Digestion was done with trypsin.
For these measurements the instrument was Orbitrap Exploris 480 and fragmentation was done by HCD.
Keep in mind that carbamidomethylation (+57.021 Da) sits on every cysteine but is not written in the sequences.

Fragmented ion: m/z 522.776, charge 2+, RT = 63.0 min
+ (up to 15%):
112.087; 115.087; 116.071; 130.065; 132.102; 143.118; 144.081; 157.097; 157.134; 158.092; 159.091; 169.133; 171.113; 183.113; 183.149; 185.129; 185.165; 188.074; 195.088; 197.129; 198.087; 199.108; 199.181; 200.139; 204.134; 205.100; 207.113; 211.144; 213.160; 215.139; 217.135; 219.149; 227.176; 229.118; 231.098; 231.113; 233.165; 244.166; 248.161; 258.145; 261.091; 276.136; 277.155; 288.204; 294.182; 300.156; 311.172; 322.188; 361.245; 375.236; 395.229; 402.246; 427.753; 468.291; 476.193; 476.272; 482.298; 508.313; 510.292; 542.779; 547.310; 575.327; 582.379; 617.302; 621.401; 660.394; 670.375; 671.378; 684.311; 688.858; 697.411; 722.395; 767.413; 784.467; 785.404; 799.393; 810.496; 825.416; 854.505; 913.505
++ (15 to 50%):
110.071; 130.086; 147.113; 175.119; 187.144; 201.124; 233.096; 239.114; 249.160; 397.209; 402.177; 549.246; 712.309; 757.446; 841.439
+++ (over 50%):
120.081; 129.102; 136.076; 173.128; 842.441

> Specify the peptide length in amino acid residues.
It contains 8 residues.

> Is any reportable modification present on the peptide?
No, none to report.

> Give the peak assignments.
147.113 (y1+); 294.182 (y2+); 395.229 (y3+); 508.313 (y4+); 621.401 (y5+); 784.467 (y6+); 913.505 (y7+); 261.091 (b2+); 129.102 (y1-H2O+); 130.086 (y1-NH3+); 277.155 (y2-NH3+); 233.096 (a2+); 120.081 (imm F); 136.076 (imm Y)

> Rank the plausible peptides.
  MEYIITFK [firm]
Likely also present: THYFYPPLADLTK (3+, m/z 522.61): 239.114 (b2+); 248.161 (y2+); 361.245 (y3+); 402.177 (b3+); 476.272 (y4+); 547.310 (y5+); 549.246 (b4+); 660.394 (y6+); 712.309 (b5+); 757.446 (y7+); 854.505 (y8+)